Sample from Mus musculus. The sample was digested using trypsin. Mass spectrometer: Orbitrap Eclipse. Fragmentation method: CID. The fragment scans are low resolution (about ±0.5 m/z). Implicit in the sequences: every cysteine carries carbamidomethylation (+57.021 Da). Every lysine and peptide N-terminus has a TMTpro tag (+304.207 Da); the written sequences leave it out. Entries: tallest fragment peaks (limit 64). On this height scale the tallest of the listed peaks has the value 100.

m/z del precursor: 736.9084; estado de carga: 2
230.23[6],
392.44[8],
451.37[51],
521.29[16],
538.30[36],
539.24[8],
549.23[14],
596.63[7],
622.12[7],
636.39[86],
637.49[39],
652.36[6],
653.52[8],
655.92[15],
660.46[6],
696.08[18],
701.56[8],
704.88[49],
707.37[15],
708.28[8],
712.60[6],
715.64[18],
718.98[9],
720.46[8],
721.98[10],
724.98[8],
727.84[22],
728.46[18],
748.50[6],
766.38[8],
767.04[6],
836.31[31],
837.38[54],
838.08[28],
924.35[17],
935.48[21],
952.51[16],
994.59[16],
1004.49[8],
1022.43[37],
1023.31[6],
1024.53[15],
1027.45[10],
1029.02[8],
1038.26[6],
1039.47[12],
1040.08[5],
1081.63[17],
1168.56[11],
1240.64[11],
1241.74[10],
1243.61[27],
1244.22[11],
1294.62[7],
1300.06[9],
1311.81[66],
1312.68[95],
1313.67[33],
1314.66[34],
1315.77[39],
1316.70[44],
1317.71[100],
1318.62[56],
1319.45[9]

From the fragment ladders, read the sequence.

The precursor sits at m/z 736.9084 with charge 2+, so the neutral mass is 1471.802 Da.

y series, read from the C-terminus, starting from water plus a proton (19.018):
y1 451.37: +432.35 = K(+304.21)
y2 538.30: +86.93 = S
y4 766.38: +228.08 = a gap that fits D + L/I, or E + V, or M + P, or N + N (order open)
y5 837.38: +71.00 = A
y6 952.51: +115.13 = D
y7 1081.63: +129.12 = E
From the final y ion to the whole peptide (MH+): 391.18 = S with the terminal +304.21

With a proton (1.007) as the starting point, the b ladder from the N-terminus reads:
b1 392.44: +391.43 = S with the terminal +304.21
b2 521.29: +128.85 = E
b3 636.39: +115.10 = D
b4 707.37: +70.98 = A
b5 836.31: +128.94 = E
b6 935.48: +99.17 = V
b7 1022.43: +86.95 = S
Gap between the last b ion and the whole peptide (MH+, less water): 432.37 = K(+304.21)

Sequence matched: SEDAEVSK (theoretical mass 1471.802 Da).

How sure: near certain, 99%
Matched peaks: y1 451.37, y2 538.30, y4 766.38, y5 837.38, y6 952.51, y7 1081.63, b1 392.44, b2 521.29, b3 636.39, b4 707.37, b5 836.31, b6 935.48, b7 1022.43, y4-H2O 748.50, b7-H2O 1004.49, a7 994.59, precursor-H2O 2+ 727.84, y2 iso1 539.24, b4 iso1 708.28, b7 iso1 1023.31